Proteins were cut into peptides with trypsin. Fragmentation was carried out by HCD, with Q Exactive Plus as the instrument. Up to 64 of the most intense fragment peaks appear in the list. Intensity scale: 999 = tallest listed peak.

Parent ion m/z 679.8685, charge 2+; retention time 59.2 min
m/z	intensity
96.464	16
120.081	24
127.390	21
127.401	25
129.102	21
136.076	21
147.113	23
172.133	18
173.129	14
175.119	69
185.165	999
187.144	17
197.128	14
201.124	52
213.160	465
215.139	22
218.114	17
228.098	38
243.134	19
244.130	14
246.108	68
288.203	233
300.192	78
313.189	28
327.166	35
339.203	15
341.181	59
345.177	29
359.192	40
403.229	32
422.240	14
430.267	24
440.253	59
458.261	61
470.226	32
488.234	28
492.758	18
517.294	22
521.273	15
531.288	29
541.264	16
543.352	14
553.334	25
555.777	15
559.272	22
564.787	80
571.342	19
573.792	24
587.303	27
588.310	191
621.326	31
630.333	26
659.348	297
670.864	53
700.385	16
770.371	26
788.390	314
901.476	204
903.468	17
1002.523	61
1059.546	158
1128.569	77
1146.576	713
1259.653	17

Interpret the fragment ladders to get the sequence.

With a charge of 2+, the precursor at m/z 679.8685 amounts to 1357.722 Da as a neutral molecule.

The y ladder begins at 19.018 (water plus a proton) and is read from the C-terminus:
y1 175.119: +156.101 = R
y2 288.203: +113.084 = L/I
y3 403.229: +115.026 = D
y4 531.288: +128.059 = Q
y5 588.310: +57.022 = G
y6 659.348: +71.038 = A
y7 788.390: +129.042 = E
y8 901.476: +113.086 = L/I
y9 1002.523: +101.047 = T
y10 1059.546: +57.023 = G
y11 1146.576: +87.030 = S
y12 1259.653: +113.077 = L/I
Whole peptide (MH+) minus the last y ion: 99.08 = V

Reading the b ions from the N-terminus, with a proton (1.007) as the start:
b2 213.160: +212.153 = tentatively L/I + V, order unknown
b3 300.192: +87.032 = S
b5 458.261: +158.069 = tentatively A + S, or G + T, order unknown
b6 571.342: +113.081 = L/I
b7 700.385: +129.043 = E

So the match is VISGTLEAGQDLR, and its mass works out to 1357.720 Da. The mass differences alone cannot distinguish L from I.

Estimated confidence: 99%
Matched peaks: [(175.119, "y1"), (288.203, "y2"), (403.229, "y3"), (531.288, "y4"), (588.310, "y5"), (659.348, "y6"), (788.390, "y7"), (901.476, "y8"), (1002.523, "y9"), (1059.546, "y10"), (1146.576, "y11"), (573.792, "y11++"), (1259.653, "y12"), (630.333, "y12++"), (213.160, "b2"), (300.192, "b3"), (458.261, "b5"), (571.342, "b6"), (700.385, "b7"), (492.758, "y9-H2O++"), (521.273, "y10-H2O++"), (1128.569, "y11-H2O"), (564.787, "y11-H2O++"), (621.326, "y12-H2O++"), (339.203, "b4-H2O"), (440.253, "b5-H2O"), (553.334, "b6-H2O"), (185.165, "a2"), (430.267, "a5"), (543.352, "a6"), (670.864, "prec-H2O++"), (173.129, "IS-CO internal"), (187.144, "TL-CO internal"), (197.128, "TL-H2O internal"), (201.124, "IS internal"), (215.139, "TL internal"), (228.098, "SGT-H2O internal"), (243.134, "LE internal"), (246.108, "SGT internal"), (359.192, "ISGT internal")]